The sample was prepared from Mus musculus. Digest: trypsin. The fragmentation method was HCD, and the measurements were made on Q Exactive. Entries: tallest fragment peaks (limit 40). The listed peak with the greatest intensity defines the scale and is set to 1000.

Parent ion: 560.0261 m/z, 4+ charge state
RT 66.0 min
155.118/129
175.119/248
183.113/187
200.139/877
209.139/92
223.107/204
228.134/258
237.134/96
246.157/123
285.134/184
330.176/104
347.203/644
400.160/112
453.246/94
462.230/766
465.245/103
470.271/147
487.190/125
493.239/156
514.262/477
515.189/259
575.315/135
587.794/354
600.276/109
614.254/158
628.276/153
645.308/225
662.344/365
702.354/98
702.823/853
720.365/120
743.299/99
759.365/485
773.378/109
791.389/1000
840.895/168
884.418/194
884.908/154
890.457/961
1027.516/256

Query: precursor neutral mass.
By the relation M = (m/z − 1.00728) × 4, M is 2236.075 Da.

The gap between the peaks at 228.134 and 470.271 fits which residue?
Gap 242.137: lysine (K) with a diglycine remnant of ubiquitin, residue mass 242.138.

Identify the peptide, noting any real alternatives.
NLK(+114.04)SYLDDFHVESIDTAR 0.99

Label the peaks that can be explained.
791.389 -> y7 | 890.457 -> y8 | 200.139 -> a2 | 702.823 -> y12(2+) | 462.230 -> y4 | 347.203 -> y3 | 759.365 -> y13(2+) | 514.262 -> y9(2+) | 662.344 -> y6 | 587.794 -> y10(2+) | 515.189 -> int. DDFH | 228.134 -> b2 | 1027.516 -> y9 | 175.119 -> y1 | 645.308 -> y11(2+) | 223.107 -> y4-17(2+) | 884.418 -> y15(2+) | 285.134 -> int. FH | 840.895 -> y14(2+) | 493.239 -> int. K(+114.04)SY | 470.271 -> b3 | 575.315 -> y5 | 246.157 -> y2 | 720.365 -> b5 | 400.160 -> int. DFH | 773.378 -> y7-18 | 330.176 -> y3-17 | 702.354 -> b5-18 | 237.134 -> int. HV | 453.246 -> b3-17 | 209.139 -> int. HV-28

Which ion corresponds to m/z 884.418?
The peak at m/z 884.418 is assigned to y15(2+), which represents the last 15 residues (SYLDDFHVESIDTAR), charge 2+.